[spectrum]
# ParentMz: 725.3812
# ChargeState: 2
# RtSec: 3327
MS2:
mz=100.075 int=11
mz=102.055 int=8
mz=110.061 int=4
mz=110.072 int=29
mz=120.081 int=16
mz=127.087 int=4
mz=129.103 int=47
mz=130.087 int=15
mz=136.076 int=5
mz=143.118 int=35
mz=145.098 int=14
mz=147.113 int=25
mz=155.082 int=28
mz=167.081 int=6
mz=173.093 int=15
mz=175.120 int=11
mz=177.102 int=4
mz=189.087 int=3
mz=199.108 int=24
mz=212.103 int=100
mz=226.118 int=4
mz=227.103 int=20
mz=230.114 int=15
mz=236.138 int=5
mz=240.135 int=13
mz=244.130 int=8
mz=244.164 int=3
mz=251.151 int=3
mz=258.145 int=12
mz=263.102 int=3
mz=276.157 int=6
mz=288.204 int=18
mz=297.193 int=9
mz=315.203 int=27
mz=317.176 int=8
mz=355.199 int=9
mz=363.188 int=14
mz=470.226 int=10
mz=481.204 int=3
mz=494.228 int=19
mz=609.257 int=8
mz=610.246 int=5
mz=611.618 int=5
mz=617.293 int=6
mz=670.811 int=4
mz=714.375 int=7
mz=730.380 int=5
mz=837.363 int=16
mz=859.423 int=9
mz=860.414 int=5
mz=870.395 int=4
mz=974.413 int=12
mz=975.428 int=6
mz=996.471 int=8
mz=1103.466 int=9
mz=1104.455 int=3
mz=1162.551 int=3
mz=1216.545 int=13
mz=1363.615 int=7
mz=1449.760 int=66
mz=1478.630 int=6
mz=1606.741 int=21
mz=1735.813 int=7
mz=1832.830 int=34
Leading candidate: GFRDFLPEAEIR (90%)
Mods: none
Formula: C66H100N18O19
Precursor error: +4.6 ppm
Bond coverage: 3 of 11
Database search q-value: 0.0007
Protein: Histidine--tRNA ligase (hisS, A0AAE6M688)
Residues: 12-23
Neutral mass: 1448.748 Da
Order not shown by the fragments: G1-L6, P7-E10
Peak annotations:
102.06,E immonium
120.08,F immonium
175.12,y1
177.10,a2
288.20,y2
714.38,y6
1162.55,b10
Probable co-eluting peptide: ATGIPEKDFLEHLDDMSEK/3 at m/z 725.68, with y1 147.11, b2 173.09, b3 230.11, y2 276.16, y3 363.19, y4 494.23, y5 609.26, y7 837.36, y9 1103.47, y10 1216.55, y11 1363.62, y13 1606.74, y15 1832.83

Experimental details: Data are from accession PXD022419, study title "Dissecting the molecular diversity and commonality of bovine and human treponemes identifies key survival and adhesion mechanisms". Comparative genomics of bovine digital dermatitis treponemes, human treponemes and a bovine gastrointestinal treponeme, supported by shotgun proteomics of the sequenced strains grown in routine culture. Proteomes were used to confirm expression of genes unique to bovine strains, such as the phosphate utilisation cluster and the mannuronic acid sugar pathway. The sample: material: cell pellet. Cleaved with trypsin. Mass spectrometer used: Q Exactive.